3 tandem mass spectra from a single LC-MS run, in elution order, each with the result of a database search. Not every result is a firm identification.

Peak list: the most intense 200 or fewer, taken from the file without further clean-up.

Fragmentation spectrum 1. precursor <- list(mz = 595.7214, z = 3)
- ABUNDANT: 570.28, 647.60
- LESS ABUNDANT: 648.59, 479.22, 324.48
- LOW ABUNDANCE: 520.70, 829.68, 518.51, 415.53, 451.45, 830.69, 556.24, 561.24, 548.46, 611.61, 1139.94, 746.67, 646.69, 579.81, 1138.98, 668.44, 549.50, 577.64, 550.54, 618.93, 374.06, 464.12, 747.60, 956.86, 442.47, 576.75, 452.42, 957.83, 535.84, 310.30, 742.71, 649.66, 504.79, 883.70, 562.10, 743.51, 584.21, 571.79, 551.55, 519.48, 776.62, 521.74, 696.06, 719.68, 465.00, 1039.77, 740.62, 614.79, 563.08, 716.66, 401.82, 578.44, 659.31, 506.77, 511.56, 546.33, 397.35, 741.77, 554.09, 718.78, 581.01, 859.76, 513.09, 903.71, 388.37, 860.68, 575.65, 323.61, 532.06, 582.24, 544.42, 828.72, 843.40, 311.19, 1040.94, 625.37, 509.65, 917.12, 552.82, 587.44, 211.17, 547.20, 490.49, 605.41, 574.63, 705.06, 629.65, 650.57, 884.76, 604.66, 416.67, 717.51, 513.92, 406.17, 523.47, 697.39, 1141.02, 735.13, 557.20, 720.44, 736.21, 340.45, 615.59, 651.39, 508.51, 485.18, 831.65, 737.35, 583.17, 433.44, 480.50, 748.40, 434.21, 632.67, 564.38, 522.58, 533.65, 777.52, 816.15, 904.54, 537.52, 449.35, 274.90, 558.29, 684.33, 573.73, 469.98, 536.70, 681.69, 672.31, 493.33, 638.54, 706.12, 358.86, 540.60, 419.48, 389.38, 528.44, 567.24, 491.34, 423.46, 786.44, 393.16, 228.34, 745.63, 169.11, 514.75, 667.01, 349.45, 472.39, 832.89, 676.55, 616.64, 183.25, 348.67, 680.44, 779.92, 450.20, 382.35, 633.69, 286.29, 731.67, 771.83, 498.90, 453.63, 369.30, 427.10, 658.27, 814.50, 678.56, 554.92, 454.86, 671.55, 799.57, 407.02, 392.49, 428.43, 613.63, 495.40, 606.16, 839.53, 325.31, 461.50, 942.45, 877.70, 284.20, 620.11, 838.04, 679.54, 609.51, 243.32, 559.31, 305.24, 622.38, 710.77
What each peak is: y1 at 451.45; y3 at 647.60; y3^2 at 324.48; y6^2 at 479.22; b5 at 829.68; b5^2 at 415.53; b7^2 at 520.70; b8^2 at 570.28; y1 M+1 at 452.42; b5 M+1 at 830.69
Call: K(+304.21)GPELPLVPVK(+304.21), probability 90%; else (+304.21)-KGPELPLVPVK(+304.21), probability 5%
Intensity explained: 70%
Protein match: U5 small nuclear ribonucleoprotein 40 kDa protein (SNRNP40, Q96DI7)
Species: Homo sapiens
Neutral mass: 1784.142 Da
Order taken from the database: K1-L5, P6-L7, P9-V10

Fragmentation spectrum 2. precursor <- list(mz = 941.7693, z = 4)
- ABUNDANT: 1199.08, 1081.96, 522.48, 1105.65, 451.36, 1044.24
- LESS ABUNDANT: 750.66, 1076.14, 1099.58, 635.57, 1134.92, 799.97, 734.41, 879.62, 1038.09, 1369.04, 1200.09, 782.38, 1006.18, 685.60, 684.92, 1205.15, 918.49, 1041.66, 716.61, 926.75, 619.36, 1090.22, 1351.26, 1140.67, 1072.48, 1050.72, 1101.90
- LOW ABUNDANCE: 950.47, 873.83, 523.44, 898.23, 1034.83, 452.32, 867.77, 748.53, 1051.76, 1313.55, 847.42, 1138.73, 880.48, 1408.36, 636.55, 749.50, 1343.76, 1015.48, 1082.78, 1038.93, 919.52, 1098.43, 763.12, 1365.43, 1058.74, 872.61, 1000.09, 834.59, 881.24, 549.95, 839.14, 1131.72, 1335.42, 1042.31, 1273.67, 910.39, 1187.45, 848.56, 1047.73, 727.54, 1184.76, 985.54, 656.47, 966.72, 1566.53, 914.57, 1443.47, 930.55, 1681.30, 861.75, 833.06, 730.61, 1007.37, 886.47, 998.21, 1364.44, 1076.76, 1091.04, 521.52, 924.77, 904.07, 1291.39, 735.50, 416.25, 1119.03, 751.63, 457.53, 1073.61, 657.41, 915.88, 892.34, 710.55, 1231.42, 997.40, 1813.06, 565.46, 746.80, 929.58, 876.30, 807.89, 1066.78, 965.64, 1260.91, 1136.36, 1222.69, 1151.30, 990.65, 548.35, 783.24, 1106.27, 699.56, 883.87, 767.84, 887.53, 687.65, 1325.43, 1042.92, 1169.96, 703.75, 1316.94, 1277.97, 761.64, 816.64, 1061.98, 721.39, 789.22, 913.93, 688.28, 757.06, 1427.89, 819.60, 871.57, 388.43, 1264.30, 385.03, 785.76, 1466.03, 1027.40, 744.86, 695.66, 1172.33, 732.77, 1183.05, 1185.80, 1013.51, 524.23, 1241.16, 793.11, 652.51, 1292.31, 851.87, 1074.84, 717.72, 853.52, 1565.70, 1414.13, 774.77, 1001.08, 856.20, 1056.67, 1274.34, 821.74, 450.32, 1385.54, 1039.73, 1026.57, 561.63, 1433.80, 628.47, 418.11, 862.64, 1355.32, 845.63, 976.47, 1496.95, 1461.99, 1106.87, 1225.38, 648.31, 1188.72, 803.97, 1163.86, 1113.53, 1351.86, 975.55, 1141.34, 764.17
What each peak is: y1 at 451.36; y2 at 522.48; y3 at 635.57; y4 at 750.66; y5 at 879.62; y8 at 1184.76; b11^2 at 782.38; b13^2 at 1041.66; b15^2 at 1134.92; b16^2 at 1199.08; b19^2 at 1364.44; b21^2 at 1443.47; b23^3 at 1044.24; b24^3 at 1081.96; b25^3 at 1105.65; b23-H2O^3 at 1038.09; b14^2 or b25-H2O^3 at 1099.58; y1 M+1 at 452.32; y2 M+1 at 523.44; y4 M+1 at 751.63; y5 M+1 at 880.48; y8 M+1 at 1185.80
Call: TVLIAC(+57.02)NVK(+304.21)QMSK(+304.21)DAQPSFSAEDIAK(+304.21), probability 99%
Intensity explained: 47%
Protein match: DNA replication licensing factor MCM3 (MCM3, P25205)
Species: Homo sapiens
Neutral mass: 3763.048 Da
Order taken from the database: T1-M11, S12-K13, D14-A15, P17-S18, S20-A21

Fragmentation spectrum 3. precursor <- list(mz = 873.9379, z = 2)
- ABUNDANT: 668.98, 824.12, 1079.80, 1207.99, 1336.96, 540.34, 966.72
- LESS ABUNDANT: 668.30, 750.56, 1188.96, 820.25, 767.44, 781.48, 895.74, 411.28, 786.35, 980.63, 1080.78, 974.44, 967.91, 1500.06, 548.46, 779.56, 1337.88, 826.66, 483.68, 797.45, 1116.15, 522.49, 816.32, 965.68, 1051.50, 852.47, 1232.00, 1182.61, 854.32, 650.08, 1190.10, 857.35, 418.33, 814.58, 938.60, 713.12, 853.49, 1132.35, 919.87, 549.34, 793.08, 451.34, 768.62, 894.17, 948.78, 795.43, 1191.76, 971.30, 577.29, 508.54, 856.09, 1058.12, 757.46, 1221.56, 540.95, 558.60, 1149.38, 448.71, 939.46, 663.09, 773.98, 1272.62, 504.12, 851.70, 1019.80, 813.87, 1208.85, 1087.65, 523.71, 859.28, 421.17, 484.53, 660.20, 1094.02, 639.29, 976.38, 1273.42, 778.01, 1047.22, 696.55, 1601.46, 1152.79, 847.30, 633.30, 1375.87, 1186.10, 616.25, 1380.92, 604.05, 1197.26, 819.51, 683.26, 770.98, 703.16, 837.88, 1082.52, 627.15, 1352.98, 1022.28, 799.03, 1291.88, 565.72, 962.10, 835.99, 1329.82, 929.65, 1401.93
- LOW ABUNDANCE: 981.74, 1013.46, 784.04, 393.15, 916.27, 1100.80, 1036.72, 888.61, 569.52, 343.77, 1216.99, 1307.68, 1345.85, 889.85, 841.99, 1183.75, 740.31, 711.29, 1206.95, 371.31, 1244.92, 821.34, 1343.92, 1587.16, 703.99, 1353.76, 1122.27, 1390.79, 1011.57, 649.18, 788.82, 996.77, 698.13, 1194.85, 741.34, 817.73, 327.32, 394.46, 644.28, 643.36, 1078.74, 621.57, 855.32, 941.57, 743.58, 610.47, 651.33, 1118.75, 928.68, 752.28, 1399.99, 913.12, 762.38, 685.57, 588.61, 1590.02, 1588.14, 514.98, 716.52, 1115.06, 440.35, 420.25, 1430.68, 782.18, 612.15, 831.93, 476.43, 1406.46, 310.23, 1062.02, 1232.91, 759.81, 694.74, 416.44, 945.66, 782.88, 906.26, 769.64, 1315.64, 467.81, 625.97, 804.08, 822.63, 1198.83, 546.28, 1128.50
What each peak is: y3 at 411.28; y4 at 540.34; y5 at 668.30; y6 at 781.48; y7 at 852.47; y8 at 980.63; y9 at 1051.50; y10 at 1182.61; y11 at 1329.82; b1 at 418.33; b3 at 696.55; b4 at 767.44; b5 at 895.74; b6 at 966.72; b7 at 1079.80; b8 at 1207.99; b9 at 1336.96; b10 at 1500.06; b6-H2O at 948.78; b4 M+1 at 768.62; b6 M+1 at 967.91; y8 M+1 at 981.74; b7 M+1 at 1080.78; y10 M+1 at 1183.75; b8 M+1 at 1208.85; b9 M+1 at 1337.88
Call: (+304.21)-LFMAQALQEYNN(+0.98), probability 65%; else (+304.21)-LFMAQALQEYN(+0.98)N, probability 35%
Protein match: Eukaryotic translation initiation factor 3 subunit H (EIF3H, O15372)
Species: Homo sapiens
Neutral mass: 1745.861 Da

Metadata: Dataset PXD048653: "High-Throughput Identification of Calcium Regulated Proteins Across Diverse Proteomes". Source species: Homo sapiens. The proteins had been digested by trypsin. Instrument: Orbitrap Eclipse, CID. Fragment masses are of low resolution, good to about 0.5 m/z.